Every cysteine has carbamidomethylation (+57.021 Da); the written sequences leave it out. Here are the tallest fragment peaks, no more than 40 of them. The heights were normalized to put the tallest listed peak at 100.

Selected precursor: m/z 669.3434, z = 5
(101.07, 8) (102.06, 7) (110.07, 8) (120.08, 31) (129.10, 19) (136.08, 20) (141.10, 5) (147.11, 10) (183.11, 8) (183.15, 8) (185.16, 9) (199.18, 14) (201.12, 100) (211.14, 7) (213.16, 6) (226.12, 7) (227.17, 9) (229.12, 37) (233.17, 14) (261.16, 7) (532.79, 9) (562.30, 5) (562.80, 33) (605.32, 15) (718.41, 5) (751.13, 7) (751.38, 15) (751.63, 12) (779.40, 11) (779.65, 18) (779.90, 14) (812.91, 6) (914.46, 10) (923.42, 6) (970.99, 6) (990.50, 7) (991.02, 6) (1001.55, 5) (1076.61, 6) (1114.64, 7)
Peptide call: DLIDEGHAATQLVNQLHDVVVENNLSDKQK [60%]
Neutral mass: 3341.681 Da
Interpreted peaks: [(101.07, "imm(Q)"), (102.06, "imm(E)"), (110.07, "imm(H)"), (129.10, "y1-18"), (147.11, "y1"), (201.12, "a2"), (229.12, "b2"), (605.32, "y5"), (718.41, "y6"), (812.91, "y14^2+"), (990.50, "y17^2+")]

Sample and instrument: Sample: Homo sapiens. Recorded for this sample: strain: primary erythroid progenitor (CFU-E) cells; material: whole cell lysate; clinical group: healthy donor; treatment: unstimulated, growth factor deprived; method: label-free LC-MS/MS, Q Exactive. Protein cleavage by trypsin. These are HCD spectra.